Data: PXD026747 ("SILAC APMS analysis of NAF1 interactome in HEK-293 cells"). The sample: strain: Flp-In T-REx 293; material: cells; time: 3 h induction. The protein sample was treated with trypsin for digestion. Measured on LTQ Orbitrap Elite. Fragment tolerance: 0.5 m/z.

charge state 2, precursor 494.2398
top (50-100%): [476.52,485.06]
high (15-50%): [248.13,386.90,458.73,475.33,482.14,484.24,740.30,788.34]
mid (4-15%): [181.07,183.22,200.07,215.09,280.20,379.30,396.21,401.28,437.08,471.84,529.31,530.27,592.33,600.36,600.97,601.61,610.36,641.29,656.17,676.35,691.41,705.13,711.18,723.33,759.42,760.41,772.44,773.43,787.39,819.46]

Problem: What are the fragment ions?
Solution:
  248.13 y2
  641.29 y5
  788.34 y6
  458.73 y7(2+)
  200.07 b2
  740.30 b6
  723.33 b6-17
  485.06 parent-18(2+)

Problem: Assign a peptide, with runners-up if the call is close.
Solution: AQFDYDPK[Label:2H(4)]
Confidence: 98%
Runners-up: -